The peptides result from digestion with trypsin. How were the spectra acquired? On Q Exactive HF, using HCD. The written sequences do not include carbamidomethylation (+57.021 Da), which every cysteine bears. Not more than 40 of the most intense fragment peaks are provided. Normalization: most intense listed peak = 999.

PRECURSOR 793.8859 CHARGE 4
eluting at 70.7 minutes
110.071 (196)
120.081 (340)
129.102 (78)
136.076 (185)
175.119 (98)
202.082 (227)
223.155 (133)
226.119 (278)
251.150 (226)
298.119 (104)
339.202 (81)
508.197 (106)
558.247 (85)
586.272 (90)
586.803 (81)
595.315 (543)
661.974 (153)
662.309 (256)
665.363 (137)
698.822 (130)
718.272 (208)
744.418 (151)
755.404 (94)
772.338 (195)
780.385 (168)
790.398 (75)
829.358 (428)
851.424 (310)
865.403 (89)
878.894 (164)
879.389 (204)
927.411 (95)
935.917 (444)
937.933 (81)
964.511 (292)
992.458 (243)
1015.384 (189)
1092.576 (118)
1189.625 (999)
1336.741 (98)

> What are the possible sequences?
HLDYLIHCTNEM(+15.99)NVNIPQLADTLFER
Assignment confidence: 99%

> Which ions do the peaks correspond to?
imm(H)	110.071
imm(F)	120.081
imm(Y)	136.076
y1	175.119
a2	223.155
y3^2	226.119
b2	251.150
int IPQ	339.202
y10-NH3^2	586.803
y10^2	595.315
b16^3	661.974
b16^3 13C	662.309
y5	665.363
b11^2	698.822
b6	755.404
b12^2	772.338
y6	780.385
b13^2	829.358
y7	851.424
b14^2	878.894
b14^2 13C	879.389
b15-NH3^2	927.411
b15^2	935.917
y8	964.511
b16^2	992.458
y9	1092.576
y10	1189.625